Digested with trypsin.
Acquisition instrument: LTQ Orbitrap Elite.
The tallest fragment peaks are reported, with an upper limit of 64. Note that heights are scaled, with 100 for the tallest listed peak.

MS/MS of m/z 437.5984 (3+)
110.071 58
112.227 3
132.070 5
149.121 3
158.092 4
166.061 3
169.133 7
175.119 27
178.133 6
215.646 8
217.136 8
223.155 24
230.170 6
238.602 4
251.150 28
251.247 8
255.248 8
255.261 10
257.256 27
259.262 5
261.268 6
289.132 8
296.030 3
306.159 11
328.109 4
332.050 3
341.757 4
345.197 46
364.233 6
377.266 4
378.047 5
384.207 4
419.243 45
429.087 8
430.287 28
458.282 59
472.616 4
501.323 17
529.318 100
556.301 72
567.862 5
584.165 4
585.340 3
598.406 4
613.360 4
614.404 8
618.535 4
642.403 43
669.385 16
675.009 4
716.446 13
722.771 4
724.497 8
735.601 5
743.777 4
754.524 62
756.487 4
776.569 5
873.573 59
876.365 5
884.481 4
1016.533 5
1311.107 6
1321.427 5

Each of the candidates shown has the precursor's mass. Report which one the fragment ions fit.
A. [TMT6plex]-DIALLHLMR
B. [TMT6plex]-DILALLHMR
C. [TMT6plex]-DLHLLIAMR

[TMT6plex]-DIALLHLMR, labeled A. For the b and y ions, the match counts are 9 for A, 7 for B and 5 for C.

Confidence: 99%
Peak labels: 110.07 imm H; 158.09 y(1)-NH3; 175.12 y(1); 223.16 int LH-CO; 230.17 tag ion; 251.15 int LH; 289.13 y(2)-NH3; 306.16 y(2); 345.20 b(1); 364.23 int LLH; 419.24 y(3); 430.29 a(2); 458.28 b(2); 501.32 a(3); 529.32 b(3); 556.30 y(4); 614.40 a(4); 642.40 b(4); 669.39 y(5)